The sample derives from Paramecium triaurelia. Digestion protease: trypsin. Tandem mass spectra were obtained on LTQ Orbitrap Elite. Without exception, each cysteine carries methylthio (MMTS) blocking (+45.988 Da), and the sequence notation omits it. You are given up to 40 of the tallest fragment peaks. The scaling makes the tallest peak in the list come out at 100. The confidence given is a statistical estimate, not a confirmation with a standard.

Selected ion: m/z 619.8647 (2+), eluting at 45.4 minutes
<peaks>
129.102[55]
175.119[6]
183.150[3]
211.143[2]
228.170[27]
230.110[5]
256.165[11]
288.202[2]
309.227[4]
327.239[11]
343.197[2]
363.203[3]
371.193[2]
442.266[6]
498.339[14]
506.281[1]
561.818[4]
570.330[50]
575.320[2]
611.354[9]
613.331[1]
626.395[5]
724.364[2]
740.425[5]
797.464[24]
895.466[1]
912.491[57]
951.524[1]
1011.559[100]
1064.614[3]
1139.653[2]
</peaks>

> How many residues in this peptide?
It contains 11 residues.

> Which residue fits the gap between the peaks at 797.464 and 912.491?
Spacing 115.027 -> aspartate (D), residue mass 115.027.

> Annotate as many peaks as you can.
{"175.119": "y1", "211.143": "b2-17", "228.170": "b2", "288.202": "y2", "309.227": "b3-18", "327.239": "b3", "343.197": "internal KVD", "371.193": "b7(2+)", "442.266": "b4", "498.339": "y4", "506.281": "y9(2+)", "561.818": "y10-17(2+)", "570.330": "y10(2+)", "611.354": "prec-17(2+)", "613.331": "b6", "626.395": "y5", "724.364": "b7-17", "797.464": "y7", "895.466": "y8-17", "912.491": "y8", "951.524": "b9", "1011.559": "y9", "1064.614": "b10", "1139.653": "y10"}

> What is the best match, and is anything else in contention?
VKVDGNQPLIR
Reliability: 0.99

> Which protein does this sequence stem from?
Uncharacterized protein (POCTA_138.1.T0710179, A0A8S1VPL6, Paramecium octaurelia), residues 244 to 254 (not unique: other genes encoding it, 1).

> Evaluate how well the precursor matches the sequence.
The theoretical m/z is 619.8644, which gives an error of +0.5 ppm.